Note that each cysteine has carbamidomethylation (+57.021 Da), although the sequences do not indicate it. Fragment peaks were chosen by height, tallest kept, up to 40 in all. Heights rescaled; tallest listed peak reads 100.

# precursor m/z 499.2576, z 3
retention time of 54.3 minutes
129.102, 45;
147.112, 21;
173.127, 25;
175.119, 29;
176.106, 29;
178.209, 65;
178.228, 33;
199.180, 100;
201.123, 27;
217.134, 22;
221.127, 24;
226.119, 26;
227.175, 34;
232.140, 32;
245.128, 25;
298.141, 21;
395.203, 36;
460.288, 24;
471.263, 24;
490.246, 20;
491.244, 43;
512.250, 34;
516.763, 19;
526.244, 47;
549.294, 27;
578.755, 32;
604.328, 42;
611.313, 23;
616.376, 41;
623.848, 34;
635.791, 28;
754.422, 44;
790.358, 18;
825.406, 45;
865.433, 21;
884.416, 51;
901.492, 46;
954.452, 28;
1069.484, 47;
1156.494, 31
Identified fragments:
y1: 175.119
a2: 199.180
b2: 227.175
y2: 232.140
y3: 395.203
y4: 526.244
y9²⁺: 578.755
y6: 825.406
y7: 954.452
y9: 1156.494
Rank 1: IILSDEGK(+114.04)MYGR
Match confidence: confident
Modifications: a diglycine remnant of ubiquitin on K8; Monoisotopic mass: 1494.7501 Da; Precursor error: +0.6 ppm; Bonds covered: 8 of 11; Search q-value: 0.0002; Measured neutral mass: 1494.751 Da; Order taken from the database: S4-D5, G7-K8

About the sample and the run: Species: Homo sapiens. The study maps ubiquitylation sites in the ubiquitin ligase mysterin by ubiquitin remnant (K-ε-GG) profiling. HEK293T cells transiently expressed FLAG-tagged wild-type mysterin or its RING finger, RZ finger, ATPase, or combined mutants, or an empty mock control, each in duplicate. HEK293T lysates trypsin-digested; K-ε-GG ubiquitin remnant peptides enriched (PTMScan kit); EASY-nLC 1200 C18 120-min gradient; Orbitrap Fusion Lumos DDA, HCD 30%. The sample: strain: HEK293T; material: cells; genotype: mysterin RING finger mutant (H4014N) overexpression; extract: K-ε-GG ubiquitin remnant peptide enrichment. Enzymatic digestion was performed using trypsin. Acquisition: HCD on Orbitrap Fusion Lumos.